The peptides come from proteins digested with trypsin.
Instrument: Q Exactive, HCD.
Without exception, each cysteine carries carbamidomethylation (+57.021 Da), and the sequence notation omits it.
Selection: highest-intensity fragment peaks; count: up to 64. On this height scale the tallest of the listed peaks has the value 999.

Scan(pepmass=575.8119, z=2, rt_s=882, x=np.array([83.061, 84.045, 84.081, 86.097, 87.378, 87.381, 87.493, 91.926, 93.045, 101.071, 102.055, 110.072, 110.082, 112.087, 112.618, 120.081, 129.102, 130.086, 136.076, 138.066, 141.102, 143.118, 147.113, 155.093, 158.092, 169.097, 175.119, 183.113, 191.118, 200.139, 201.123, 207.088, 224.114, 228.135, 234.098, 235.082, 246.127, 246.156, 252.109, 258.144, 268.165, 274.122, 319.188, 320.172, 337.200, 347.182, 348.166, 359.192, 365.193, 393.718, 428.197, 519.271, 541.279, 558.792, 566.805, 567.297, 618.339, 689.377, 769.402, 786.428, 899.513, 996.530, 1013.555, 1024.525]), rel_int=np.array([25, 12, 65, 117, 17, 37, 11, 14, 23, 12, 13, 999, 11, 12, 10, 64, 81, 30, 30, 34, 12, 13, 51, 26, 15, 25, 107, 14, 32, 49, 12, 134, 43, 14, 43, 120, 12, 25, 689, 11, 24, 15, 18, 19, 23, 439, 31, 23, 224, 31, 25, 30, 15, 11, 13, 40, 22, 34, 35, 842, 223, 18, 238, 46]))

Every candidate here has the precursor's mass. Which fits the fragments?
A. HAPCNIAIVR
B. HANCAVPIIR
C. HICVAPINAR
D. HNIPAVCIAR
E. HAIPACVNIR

D, i.e. HNIPAVCIAR.

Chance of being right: 99%
Peaks accounted for: y1 at 175.119, y2 at 246.156, y4 at 519.271, y5 at 618.339, y6 at 689.377, y7 at 786.428, y7²⁺ at 393.718, y8 at 899.513, y9 at 1013.555, b2 at 252.109, b3 at 365.193, y1-NH3 at 158.092, y7-NH3 at 769.402, y9-NH3 at 996.530, b2-H2O at 234.098, b2-NH3 at 235.082, b3-H2O at 347.182, b3-NH3 at 348.166, a2 at 224.114, a3 at 337.200, precursor-H2O²⁺ at 566.805, precursor-NH3²⁺ at 567.297, internal PA-CO at 141.102, internal PA at 169.097, internal NI-CO at 200.139, internal NI at 228.135, internal CI-CO at 246.127, internal PAV at 268.165, internal CI at 274.122, internal PAVC at 428.197, internal PAVCI at 541.279, Imm-L/I at 86.097, Imm-H at 110.072, Imm-R-NH3 at 112.087